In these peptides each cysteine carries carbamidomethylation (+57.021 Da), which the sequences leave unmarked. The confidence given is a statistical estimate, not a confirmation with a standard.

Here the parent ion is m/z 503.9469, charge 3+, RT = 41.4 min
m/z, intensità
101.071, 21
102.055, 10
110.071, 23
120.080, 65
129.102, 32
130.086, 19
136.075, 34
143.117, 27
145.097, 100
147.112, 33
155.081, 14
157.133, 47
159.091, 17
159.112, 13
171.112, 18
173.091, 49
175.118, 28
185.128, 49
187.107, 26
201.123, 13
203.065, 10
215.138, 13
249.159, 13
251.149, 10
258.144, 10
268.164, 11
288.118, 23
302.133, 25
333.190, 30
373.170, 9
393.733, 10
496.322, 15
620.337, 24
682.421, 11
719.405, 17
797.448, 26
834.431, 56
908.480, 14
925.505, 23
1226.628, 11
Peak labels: 101.071: imm Q; 110.071: imm H; 129.102: y1-H2O+; 130.086: y1-NH3+; 147.112: y1+; 157.133: a2+; 185.128: b2+; 258.144: internal AVS; 302.133: internal VSD; 373.170: internal AVSD; 496.322: y4+; 682.421: y6+; 797.448: y7+; 908.480: y8-NH3+; 925.505: y8+; 1226.628: y11+
Assignment: IAVSDVQDSVHLVK
Confidence: firm
Chemical formula: C66H112N18O22 | Precursor mass error: -0.7 ppm | Share of listed intensity explained: 37% | Bond coverage: 7 of 13 | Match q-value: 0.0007 | Protein: Splicing factor 3B subunit 3 (LOC116300585, A0A6P8I9Q4) | Position in protein: 1000-1013

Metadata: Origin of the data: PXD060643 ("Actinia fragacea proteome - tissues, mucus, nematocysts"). Origin (species): Actinia fragacea. Recorded for this sample: extract: SDT buffer protein extract, trypsin digest. The proteins had been digested by trypsin. Instrument: Q Exactive HF; fragmentation: HCD.